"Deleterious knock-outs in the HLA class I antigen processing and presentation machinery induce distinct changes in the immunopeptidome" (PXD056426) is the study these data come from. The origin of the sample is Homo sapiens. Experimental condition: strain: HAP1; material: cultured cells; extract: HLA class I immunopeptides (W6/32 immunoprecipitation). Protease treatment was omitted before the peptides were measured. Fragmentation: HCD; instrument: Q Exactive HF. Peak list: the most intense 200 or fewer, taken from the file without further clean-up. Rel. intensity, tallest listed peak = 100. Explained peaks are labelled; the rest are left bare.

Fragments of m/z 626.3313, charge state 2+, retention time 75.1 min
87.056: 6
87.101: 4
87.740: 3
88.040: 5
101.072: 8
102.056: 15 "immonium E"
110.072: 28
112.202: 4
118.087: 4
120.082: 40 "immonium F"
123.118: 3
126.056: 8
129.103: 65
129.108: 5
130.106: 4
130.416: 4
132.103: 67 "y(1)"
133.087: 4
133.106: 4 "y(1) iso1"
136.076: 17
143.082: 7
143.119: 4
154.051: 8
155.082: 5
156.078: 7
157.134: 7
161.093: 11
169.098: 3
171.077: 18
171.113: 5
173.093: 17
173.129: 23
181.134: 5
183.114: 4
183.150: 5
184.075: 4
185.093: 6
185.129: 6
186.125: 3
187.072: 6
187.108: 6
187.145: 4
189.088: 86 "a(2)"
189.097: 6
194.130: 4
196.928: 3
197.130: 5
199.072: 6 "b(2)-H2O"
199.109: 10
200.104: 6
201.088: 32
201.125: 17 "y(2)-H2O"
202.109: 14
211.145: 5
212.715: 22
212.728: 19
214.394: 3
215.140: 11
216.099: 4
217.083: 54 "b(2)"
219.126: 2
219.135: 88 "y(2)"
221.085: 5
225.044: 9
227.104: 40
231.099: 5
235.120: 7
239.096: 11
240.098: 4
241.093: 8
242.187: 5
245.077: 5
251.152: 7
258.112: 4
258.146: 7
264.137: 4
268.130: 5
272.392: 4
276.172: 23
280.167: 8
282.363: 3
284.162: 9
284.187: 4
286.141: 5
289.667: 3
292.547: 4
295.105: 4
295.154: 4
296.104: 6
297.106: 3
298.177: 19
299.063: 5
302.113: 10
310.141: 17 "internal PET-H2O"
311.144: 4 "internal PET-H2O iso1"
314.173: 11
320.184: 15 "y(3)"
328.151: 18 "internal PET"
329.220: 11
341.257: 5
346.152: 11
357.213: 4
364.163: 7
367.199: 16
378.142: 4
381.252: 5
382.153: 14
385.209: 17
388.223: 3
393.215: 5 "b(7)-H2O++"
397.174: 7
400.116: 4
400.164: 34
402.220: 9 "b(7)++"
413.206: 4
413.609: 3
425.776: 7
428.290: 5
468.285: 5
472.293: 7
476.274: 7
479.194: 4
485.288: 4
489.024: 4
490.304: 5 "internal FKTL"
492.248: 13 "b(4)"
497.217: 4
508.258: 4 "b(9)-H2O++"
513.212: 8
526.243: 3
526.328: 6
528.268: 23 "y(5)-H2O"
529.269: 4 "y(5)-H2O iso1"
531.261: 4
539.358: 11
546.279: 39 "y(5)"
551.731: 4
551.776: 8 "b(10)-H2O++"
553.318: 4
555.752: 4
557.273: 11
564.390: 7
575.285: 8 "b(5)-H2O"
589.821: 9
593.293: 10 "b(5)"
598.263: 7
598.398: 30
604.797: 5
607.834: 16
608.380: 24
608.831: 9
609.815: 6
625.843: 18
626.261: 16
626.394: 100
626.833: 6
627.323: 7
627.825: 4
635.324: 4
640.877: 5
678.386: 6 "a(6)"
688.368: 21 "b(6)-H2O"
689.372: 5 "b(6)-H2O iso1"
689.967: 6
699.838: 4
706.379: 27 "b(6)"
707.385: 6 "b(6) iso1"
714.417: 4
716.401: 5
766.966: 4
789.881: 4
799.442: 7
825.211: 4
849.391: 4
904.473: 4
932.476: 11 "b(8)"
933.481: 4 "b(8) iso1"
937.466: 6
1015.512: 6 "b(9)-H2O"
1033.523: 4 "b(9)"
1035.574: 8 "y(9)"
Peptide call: SEFKTLPETSL
Match confidence: near certain
Not ruled out: none close
PTMs: none
Chemical formula: C56H90N12O20
Calculated monoisotopic mass: 1250.6394 Da
Precursor error: +6.9 ppm
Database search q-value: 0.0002
Source protein: Hyccin (HYCC1, Q9BYI3)
Precursor neutral mass: 1250.648 Da
Order taken from the database: S1-E2, F3-K4